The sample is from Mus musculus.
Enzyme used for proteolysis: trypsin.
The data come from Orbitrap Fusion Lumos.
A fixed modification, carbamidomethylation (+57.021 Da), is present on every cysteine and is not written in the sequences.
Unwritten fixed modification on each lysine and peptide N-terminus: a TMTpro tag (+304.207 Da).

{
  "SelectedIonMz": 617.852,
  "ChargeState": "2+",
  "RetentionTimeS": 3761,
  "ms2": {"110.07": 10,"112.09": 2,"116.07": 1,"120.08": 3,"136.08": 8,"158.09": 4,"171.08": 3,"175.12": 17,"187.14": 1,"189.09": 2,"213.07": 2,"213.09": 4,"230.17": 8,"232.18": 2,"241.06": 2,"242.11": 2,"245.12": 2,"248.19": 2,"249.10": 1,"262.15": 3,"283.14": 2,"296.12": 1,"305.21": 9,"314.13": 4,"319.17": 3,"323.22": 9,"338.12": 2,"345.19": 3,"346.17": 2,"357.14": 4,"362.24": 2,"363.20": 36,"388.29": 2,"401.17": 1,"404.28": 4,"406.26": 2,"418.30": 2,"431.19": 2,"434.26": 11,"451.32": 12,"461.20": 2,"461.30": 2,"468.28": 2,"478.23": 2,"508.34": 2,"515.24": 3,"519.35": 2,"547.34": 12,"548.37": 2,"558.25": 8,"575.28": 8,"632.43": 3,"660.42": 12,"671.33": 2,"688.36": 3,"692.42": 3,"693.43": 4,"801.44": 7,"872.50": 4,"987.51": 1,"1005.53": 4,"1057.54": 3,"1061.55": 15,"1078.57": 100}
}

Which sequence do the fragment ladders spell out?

The precursor has m/z 617.852 and charge 2+, which gives a neutral mass of 1233.689 Da.

Starting from water plus a proton (19.018), the y series reads from the C-terminus:
y1 175.12: +156.10 = R
y2 262.15: +87.03 = S
y3 363.20: +101.05 = T
y4 478.23: +115.03 = D
y5 575.28: +97.05 = P
y6 688.36: +113.08 = L/I
y7 801.44: +113.08 = L/I
Whole peptide (MH+) minus the last y ion: 433.26 = E with the terminal +304.21

b series read N-terminus first; origin at a proton (1.007):
b1 434.26: +433.25 = E with the terminal +304.21
b2 547.34: +113.08 = L/I
b3 660.42: +113.08 = L/I
b5 872.50: +212.08 = a gap that may be D + P (this step gives no order)
Gap between the last b ion and the whole peptide (MH+, less water): 344.19 = an unresolved gap

matched_peptide = ELLPDTSR; calculated_mass = 1233.689 Da. These steps cannot tell L from I.

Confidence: near certain
Peaks accounted for: y1 (175.12), y2 (262.15), y3 (363.20), y4 (478.23), y5 (575.28), y6 (688.36), y7 (801.44), b1 (434.26), b2 (547.34), b3 (660.42), b5 (872.50), y1-NH3 (158.09), y2-NH3 (245.12), y3-H2O (345.19), y3-NH3 (346.17), y4-NH3 (461.20), y5-NH3 (558.25), y6-NH3 (671.33), a1 (406.26), a2 (519.35), a3 (632.43), internal PDT-H2O (296.12), internal PDT (314.13), internal PDTS (401.17), imm(R-NH3) (112.09), cleaved tag (305.21)